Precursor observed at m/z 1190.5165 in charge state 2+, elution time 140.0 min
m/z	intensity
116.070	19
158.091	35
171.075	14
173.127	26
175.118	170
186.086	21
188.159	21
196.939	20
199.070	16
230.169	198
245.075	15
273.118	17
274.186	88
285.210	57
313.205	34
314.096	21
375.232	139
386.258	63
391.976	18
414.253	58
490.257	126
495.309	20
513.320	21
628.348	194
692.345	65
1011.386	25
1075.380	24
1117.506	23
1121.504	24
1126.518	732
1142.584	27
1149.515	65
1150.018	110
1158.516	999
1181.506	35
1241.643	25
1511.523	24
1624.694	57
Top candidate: [TMT6plex]-M[Oxidation]TVDESGQLVSC[Methylthio]SM[Oxidation]DDTVR - strong
PTMs: a TMT 6/10/11-plex tag on the N-terminus, oxidation on M1, methylthio (MMTS) blocking on C12 and oxidation on M14
Chemical formula: C90[13C]4H159N24[15N]O38S4
Calculated monoisotopic mass: 2379.0265 Da
Mass error: -3.4 ppm
Bonds covered: 6 of 18
Protein: WD repeat-containing protein 1 (Wdr1, Q5RKI0)
Observed mass: 2379.018 Da
Order not fixed by the main ion series: M1-D4, E5-V10, S11-D15
Ion assignments: 1158.516 (precursor-CH4SO²⁺); 230.169 (intact tag); 628.348 (b4-CH4SO); 175.118 (y1); 375.232 (y3); 490.257 (y4); 274.186 (y2); 692.345 (b4); 414.253 (b2-CH4SO); 1624.694 (y15-CH4SO); 158.091 (y1-NH3); 1181.506 (precursor-H2O²⁺); 1142.584 (b9-CH4SO); 1011.386 (y9-CH4SO); 1241.643 (b10-CH4SO); 1075.380 (y9); 513.320 (b3-CH4SO)

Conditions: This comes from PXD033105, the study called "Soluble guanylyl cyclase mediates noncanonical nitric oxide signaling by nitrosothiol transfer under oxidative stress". Organisms in this study: Mus musculus and Rattus norvegicus. Digestion of the proteins employed trypsin. The spectra were recorded on Q Exactive HF.